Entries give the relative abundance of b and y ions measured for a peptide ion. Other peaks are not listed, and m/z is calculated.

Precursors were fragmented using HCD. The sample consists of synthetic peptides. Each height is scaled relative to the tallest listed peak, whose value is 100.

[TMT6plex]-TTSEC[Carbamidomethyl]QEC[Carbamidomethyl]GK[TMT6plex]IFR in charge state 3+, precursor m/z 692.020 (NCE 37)
175.119:88 y1
322.187:23 y2
331.218:34 b1
396.768:3 y4^2
425.279:10 y5^2
432.266:32 b2
435.271:14 y3
505.294:42 y6^2
519.298:34 b3
569.816:10 y7^2
633.845:4 y8^2
648.340:100 b4
713.860:28 y9^2
778.382:9 y10^2
808.371:38 b5
820.395:26 b10^2
821.898:27 y11^2
849.551:11 y5
872.421:35 y12^2
876.937:17 b11^2
936.429:31 b6
950.471:46 b12^2
1009.581:23 y6
1065.472:17 b7
1138.624:16 y7
1266.683:9 y8
1282.524:4 b9
1426.713:9 y9
1555.756:5 y10
1642.788:4 y11

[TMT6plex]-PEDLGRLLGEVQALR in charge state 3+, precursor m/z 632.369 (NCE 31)
175.119:17 y1
449.253:12 b6^2
456.266:5 b2
487.299:2 y4
562.337:3 b8^2
571.292:56 b3
586.367:7 y5
655.369:14 b10^2
662.907:100 y12^2
684.377:3 b4
704.904:7 b11^2
720.420:7 y13^2
741.398:2 b5
768.933:14 b12^2
772.431:14 y7
804.451:19 b13^2
860.993:19 b14^2
885.515:7 y8
998.599:8 y9

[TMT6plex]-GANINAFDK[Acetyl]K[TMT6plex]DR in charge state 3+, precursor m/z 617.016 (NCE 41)
120.081:25 imm F
175.119:96 y1
287.192:23 b1
290.146:10 y2
358.229:26 b2
409.258:49 y4^2
472.272:100 b3
575.825:4 y7^2
585.356:42 b4
632.846:4 y8^2
647.404:4 y3
699.399:43 b5
770.436:20 b6
817.509:13 y4
917.504:6 b7
932.536:5 y5
1032.531:15 b8
1079.605:4 y6
1150.642:6 y7
1264.685:6 y8

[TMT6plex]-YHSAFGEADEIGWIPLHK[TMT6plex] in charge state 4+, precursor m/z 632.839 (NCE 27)
257.171:21 y2^2
265.650:7 b2^2
309.166:25 b3^2
313.713:3 y3^2
344.684:51 b4^2
362.239:85 y4^2
376.276:15 y1
393.234:2 b1
418.219:25 b5^2
418.781:14 y5^2
446.729:22 b6^2
511.251:57 b7^2
511.821:6 y6^2
513.335:18 y2
530.292:12 b2
540.332:55 y7^2
546.769:33 b8^2
596.874:25 y8^2
604.283:44 b9^2
614.331:11 y14^3
617.324:8 b3
626.419:6 y3
661.395:17 y9^2
668.804:67 b10^2
688.362:20 b4
718.909:42 y10^2
723.471:100 y4
725.346:22 b11^2
753.857:68 b12^2
818.948:11 y12^2
835.430:6 b5
836.556:5 y5
846.896:17 b13^2
847.459:42 y13^2
892.451:2 b6
903.438:7 b14^2
920.993:22 y14^2
956.512:2 y15^2
1021.494:4 b7
1079.656:5 y7
1207.558:2 b9
1336.601:3 b10

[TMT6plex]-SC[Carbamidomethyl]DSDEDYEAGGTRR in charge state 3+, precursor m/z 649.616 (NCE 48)
166.114:2 y2^2
175.119:100 y1
216.638:1 y3^2
245.148:2 y4^2
273.659:5 y5^2
309.178:16 y6^2
317.202:33 b1
331.220:3 y2
373.699:3 y7^2
455.230:11 y8^2
477.233:29 b2
489.289:1 y4
577.265:1 y10^2
592.260:83 b3
617.348:5 y6
678.295:2 y12^2
679.292:15 b4
794.319:57 b5
923.361:7 b6
1038.388:22 b7

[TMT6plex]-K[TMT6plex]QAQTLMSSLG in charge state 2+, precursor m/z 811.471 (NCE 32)
189.123:6 y2
276.155:2 y3
363.187:1 y4
508.319:75 b5^2
564.861:100 b6^2
587.428:8 b1
630.381:77 b7^2
673.897:57 b8^2
717.413:33 b9^2
773.955:11 b10^2
786.524:6 b3
914.582:9 b4
1015.630:10 b5
1128.714:7 b6
1259.755:5 b7

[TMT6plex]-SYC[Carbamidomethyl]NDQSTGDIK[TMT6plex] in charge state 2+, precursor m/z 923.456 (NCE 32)
317.202:18 b1
376.276:51 y1
480.266:13 b2
489.360:100 y2
604.387:4 y3
640.296:12 b3
661.408:13 y4
754.339:9 b4
762.456:11 y5
849.488:15 y6
869.366:73 b5
977.547:41 y7
997.425:17 b6
1084.457:13 b7
1092.573:11 y8
1206.616:10 y9
1357.553:70 b10
1366.647:12 y10
1470.637:18 b11
1529.710:10 y11

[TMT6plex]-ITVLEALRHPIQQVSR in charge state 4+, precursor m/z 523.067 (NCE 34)
175.119:6 y1
262.151:8 y2
309.172:3 y5^2
343.254:6 b1
361.219:12 y3
414.240:27 y7^2
421.598:6 b9^3
435.590:5 y11^3
444.302:24 b2
453.949:3 b10^3
478.604:5 y12^3
482.770:2 y8^2
489.278:23 y4
491.643:7 b11^3
516.299:9 y13^3
534.329:10 b12^3
543.370:55 b3
560.820:7 y9^2
563.363:39 b8^2
577.016:4 b13^3
617.337:82 y5
631.893:100 b9^2
652.881:38 y11^2
656.454:16 b4
680.419:3 b10^2
717.402:47 y12^2
730.421:5 y6
736.961:12 b11^2
773.944:12 y13^2
785.497:6 b5
800.990:3 b12^2
827.473:3 y7
856.534:2 b6
964.532:1 y8

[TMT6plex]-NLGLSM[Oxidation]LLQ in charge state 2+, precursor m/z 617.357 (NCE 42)
147.076:53 y1
260.160:12 y2
344.213:37 b1
457.297:29 b2
514.319:100 b3
627.403:79 b4
714.435:95 b5
861.470:41 b6
974.554:10 b7

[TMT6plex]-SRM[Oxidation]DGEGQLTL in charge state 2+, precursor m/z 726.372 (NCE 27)
233.150:33 y2
461.219:22 b6^2
553.759:44 b8^2
610.301:89 b9^2
660.824:100 b10^2
735.366:44 b4

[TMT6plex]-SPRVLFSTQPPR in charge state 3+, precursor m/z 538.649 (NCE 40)
175.119:100 y1
185.116:2 y3^2
272.172:24 y2
285.682:66 b3^2
317.202:59 b1
335.216:9 b4^2
369.224:84 y3
391.758:17 b5^2
465.292:21 b6^2
497.283:21 y4
508.808:33 b7^2
522.795:2 y9^2
559.332:58 b8^2
570.356:4 b3
598.331:38 y5
623.361:88 b9^2
649.372:24 y11^2
671.888:3 b10^2
685.363:84 y6
720.414:18 b11^2
782.509:3 b5
832.431:91 y7
945.515:53 y8
1016.609:9 b7
1044.584:36 y9
1117.657:11 b8
1245.715:7 b9

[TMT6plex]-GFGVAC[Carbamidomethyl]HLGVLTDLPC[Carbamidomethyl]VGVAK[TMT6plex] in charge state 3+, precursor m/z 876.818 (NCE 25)
376.276:11 y1
447.313:11 y2
479.742:13 b7^2
480.281:18 y7^2
536.284:13 b8^2
546.381:5 y3
564.795:16 b9^2
603.403:21 y4
614.329:37 b10^2
670.871:26 b11^2
702.471:5 y5
721.395:8 b12^2
778.908:79 b13^2
835.450:100 b14^2
862.502:11 y6
883.977:5 b15^2
958.477:5 b7
959.555:82 y7
963.992:8 b16^2
1013.526:13 b17^2
1042.037:5 b18^2
1071.561:3 b8
1072.639:11 y8
1091.571:5 b19^2
1127.090:3 b20^2
1187.666:8 y9
1288.713:13 y10
1401.797:8 y11
1557.887:5 y13
1669.893:5 b14